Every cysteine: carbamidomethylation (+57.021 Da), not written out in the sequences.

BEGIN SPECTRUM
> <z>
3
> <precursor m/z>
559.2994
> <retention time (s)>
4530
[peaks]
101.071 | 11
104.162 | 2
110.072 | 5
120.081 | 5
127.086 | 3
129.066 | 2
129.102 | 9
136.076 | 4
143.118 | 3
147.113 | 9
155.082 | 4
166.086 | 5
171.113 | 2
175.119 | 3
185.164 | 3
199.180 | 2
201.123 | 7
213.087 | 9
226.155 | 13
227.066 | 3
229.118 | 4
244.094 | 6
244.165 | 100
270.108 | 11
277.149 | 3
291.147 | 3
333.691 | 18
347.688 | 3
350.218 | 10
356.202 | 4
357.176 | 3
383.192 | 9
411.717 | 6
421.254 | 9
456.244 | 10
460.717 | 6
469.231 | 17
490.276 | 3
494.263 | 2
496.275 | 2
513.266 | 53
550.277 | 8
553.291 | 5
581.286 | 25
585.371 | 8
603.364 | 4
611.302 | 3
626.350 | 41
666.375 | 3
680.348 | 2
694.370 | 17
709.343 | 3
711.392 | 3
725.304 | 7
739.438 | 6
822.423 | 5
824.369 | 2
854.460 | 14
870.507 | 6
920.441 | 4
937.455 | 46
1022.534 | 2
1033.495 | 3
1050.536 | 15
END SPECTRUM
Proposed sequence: IVHACIQDLLGPDPK
Certainty: 0.99
Molecular formula: C74H122N20O22S
Monoisotopic mass: 1674.8763 Da
Matched intensity: 82%
Cleavages seen: 11 of 14
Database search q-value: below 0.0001
Species: Marchantia polymorpha
Measured neutral mass: 1674.876 Da
Fragment ions: y2 (244.165); y5 (513.266); b8 (937.455); y6 (626.350); b5 (581.286); b8^2 (469.231); b6 (694.370); b9 (1050.536); y8 (854.460); y2-H2O (226.155); immonium Q (101.071); internal GPD (270.108); b3 (350.218); y4 (456.244); b4 (421.254); internal LGPD (383.192); y1 (147.113); internal PD (213.087); y1-H2O (129.102); internal DL-CO (201.123); b7^2 (411.717); y7 (739.438); b8-NH3^2 (460.717); internal QD (244.094); precursor-H2O^3 (553.291); b7 (822.423); immonium H (110.072); internal DL (229.118); internal GP (155.082); b5^2 (291.147); internal LG-CO (143.118); a6 (666.375); a2 (185.164); b6^2 (347.688); internal GP-CO (127.086); internal IQD (357.176); internal LG (171.113)

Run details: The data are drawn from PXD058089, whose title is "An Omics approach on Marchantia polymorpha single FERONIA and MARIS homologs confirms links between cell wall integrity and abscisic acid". The sample was taken from Marchantia polymorpha. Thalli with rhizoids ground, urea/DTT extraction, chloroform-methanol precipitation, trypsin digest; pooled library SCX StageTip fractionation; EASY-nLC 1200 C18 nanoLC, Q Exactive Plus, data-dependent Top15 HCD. Sample conditions: run type: fraction series; material: thallus with rhizoids; pooled conditions: Tak-1, Tak-2, Mpfer-1, Mpmri-1; extract: strong cation exchange fractionation; fraction: SCX fraction 8. Enzyme: trypsin. Fragmentation by HCD; spectra measured on Q Exactive Plus.